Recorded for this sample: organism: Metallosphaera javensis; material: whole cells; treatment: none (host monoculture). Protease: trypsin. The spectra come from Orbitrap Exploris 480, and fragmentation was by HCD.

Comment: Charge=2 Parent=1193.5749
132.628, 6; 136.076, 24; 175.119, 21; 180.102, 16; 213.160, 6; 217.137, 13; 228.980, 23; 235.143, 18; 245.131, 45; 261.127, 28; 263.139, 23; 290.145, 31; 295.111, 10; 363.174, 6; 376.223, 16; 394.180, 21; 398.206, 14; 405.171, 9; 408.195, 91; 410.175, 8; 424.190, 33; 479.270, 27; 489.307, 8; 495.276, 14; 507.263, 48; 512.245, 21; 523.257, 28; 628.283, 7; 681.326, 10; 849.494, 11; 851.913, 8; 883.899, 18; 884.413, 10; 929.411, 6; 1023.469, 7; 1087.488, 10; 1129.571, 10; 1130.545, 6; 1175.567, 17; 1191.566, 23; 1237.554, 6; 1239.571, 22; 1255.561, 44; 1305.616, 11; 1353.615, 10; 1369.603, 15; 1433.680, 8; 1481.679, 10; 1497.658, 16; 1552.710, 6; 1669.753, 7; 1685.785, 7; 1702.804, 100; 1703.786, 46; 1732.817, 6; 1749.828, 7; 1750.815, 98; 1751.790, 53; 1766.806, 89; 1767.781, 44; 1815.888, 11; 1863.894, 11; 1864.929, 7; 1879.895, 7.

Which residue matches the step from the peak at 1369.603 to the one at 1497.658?
The gap equals 128.055 and corresponds to glutamine (Q), which has a residue mass of 128.059.

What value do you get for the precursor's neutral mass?
2385.135 Da, calculated as (m/z − 1.00728) × 2.

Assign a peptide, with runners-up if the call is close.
{"LMYVIPTAQNPAGTTM[Oxidation]YLDDR": "confident, 99%"}

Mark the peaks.
136.076 is imm. Y | 175.119 is y1 | 217.137 is a2 | 245.131 is b2 | 290.145 is y2 | 376.223 is int. YVI | 394.180 is int. MYV | 398.206 is int. PTAQ | 405.171 is y3 | 408.195 is b3 | 424.190 is int. M[Oxidation]YL | 479.270 is a4 | 507.263 is b4 | 512.245 is int. PTAQN | 628.283 is y11++ | 681.326 is y5 | 883.899 is y16++ | 929.411 is y7 | 1023.469 is y9-CH4SO | 1191.566 is y11-CH4SO | 1237.554 is y11-H2O | 1255.561 is y11 | 1369.603 is y12 | 1497.658 is y13 | 1669.753 is y15 | 1702.804 is y16-CH4SO | 1766.806 is y16 | 1815.888 is y17-CH4SO | 1879.895 is y17

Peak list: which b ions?
b2, b3 and b4.

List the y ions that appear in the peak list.
y1, y2, y3, y5, y7, y11, y12, y13, y15, y16 and y17.